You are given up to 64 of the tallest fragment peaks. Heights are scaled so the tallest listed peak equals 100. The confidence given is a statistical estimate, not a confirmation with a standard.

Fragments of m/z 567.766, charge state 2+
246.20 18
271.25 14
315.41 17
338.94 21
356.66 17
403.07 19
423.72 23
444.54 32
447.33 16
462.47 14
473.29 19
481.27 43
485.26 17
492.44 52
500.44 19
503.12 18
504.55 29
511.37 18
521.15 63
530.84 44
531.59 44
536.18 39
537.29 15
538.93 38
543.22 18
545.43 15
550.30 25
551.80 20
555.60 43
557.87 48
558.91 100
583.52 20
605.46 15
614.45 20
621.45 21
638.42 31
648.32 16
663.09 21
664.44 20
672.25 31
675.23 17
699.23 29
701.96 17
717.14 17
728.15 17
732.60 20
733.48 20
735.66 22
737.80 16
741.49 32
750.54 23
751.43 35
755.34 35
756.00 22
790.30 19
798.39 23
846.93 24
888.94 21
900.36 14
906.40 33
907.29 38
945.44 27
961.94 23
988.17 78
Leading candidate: [Acetyl]-MDPQEM[Oxidation]VVK [near certain, 98%]
Mods: acetylation on the N-terminus and oxidation on M6
Calculated mass: 1133.5097 Da
Intensity explained: 12%
Bond coverage: 2 of 8
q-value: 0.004
Protein: Cysteine-rich tail protein 1 (CYSRT1, A8MQ03)
Location: 1-9
Organism: Homo sapiens
Observed mass: 1133.517 Da
Order taken from the database: M1-Q4, M6-K9
Labelled peaks:
271.25: b2-18
492.44: y4
558.91: precursor-18^2+
621.45: y5
732.60: y6-17

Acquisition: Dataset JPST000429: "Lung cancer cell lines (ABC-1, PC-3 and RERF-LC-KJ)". Organism of origin: Homo sapiens. Conditions of this sample: strain: ABC-1; material: cells; health: lung adenocarcinoma. enzyme=trypsin. Mass spectrometer LTQ Orbitrap, fragmentation CID. Low-resolution MS/MS; allow 0.5 m/z on fragment masses.